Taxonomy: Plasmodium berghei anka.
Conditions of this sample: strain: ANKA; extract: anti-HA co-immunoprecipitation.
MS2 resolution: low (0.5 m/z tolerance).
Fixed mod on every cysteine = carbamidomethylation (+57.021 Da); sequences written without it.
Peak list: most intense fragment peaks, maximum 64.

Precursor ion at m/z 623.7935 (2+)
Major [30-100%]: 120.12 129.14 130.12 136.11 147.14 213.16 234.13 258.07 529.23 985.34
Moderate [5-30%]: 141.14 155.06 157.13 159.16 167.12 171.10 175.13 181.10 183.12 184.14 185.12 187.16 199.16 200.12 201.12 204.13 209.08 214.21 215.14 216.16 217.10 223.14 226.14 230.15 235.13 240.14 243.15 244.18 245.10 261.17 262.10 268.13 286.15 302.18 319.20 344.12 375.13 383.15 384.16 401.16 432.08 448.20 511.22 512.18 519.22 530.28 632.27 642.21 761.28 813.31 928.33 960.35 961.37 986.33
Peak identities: y1 +K = 147.14; y2 +N = 261.17; y3 +N = 375.13; y4 +G = 432.08; y5 +P = 529.23; y6 +L = 642.21; y8 +GN = 813.31; y9 +N[+0.9840] = 928.33; y10 +G = 985.34; b2 +NF = 262.10; b3 +G = 319.20; y1-H2O = 129.14; y2-H2O = 243.15; y5-H2O = 511.22; y5-NH3 = 512.18; b3-NH3 = 302.18; a2 = 234.13; b2-H2O or y2-NH3 = 244.18; imm. F = 120.12; y5 iso1 = 530.28
What it could be: {"NFGN[+0.9840]GNLPGNNK": "98%"}
Calculated mass: 1245.5738 Da; Precursor error: -1.1 ppm; Bonds covered: 9 of 11; Order not fixed by the main ion series: N1-F2, G5-N6